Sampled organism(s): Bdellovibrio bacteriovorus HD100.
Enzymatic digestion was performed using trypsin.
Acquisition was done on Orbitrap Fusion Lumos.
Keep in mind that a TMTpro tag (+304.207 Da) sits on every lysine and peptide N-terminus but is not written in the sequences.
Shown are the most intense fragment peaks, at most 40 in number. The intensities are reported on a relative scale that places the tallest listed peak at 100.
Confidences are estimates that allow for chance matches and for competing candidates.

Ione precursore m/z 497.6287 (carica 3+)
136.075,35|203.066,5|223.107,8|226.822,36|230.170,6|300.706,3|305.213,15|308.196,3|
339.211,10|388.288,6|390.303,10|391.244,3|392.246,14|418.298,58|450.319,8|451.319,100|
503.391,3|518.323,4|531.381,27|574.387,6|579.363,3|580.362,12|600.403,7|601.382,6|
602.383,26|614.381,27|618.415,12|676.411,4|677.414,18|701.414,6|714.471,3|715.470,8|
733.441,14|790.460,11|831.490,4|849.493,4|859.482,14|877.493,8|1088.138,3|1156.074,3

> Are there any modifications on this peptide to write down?
No modifications to list.

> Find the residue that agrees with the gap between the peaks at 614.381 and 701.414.
The gap amounts to 87.033; the matching residue is serine (S) at residue mass 87.032.

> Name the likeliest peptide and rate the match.
LLSDGSYK
Confidence: 99%

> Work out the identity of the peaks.
mz,ion
451.319,y1 +K
614.381,y2 +Y
701.414,y3 +S
418.298,b1 +L
531.381,b2 +L
618.415,b3 +S
733.441,b4 +D
790.460,b5 +G
877.493,b6 +S
600.403,b3-H2O
859.482,b6-H2O
390.303,a1
503.391,a2
849.493,a6
203.066,int SD
136.075,immonium Y
305.213,cleaved tag